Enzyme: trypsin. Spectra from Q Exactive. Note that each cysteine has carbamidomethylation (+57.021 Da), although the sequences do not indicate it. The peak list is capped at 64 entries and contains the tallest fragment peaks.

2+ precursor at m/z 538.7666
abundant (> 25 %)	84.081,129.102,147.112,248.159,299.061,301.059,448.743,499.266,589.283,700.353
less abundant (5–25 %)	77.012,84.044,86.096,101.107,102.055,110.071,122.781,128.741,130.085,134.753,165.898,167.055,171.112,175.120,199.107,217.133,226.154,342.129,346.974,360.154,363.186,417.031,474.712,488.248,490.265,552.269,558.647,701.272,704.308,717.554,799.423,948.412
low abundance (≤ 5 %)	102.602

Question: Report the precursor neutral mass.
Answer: It is 1075.519 Da, since (m/z − 1.00728) × 2 gives that value.

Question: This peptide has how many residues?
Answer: It contains 9 residues.

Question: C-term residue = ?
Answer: K, that is, lysine.

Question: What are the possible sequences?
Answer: KPFDPEN[Deamidated]TK
Confidence in the match: confident, 99%

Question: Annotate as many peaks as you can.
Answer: imm E-H2O at 84.044, imm K-NH3 at 84.081, a(1) at 101.107, imm E at 102.055, y(1)-H2O at 129.102, y(1)-NH3 at 130.085, y(1) at 147.112, b(2) at 226.154, y(2) at 248.159, int DPE at 342.129, int PFD at 360.154, y(3) at 363.186, b(4) at 488.248, y(5) at 589.283, int PFDPEN[Deamidated] at 701.272, y(6) at 704.308

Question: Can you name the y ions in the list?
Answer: y1, y2, y3, y5 and y6.

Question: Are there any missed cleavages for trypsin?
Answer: None were missed.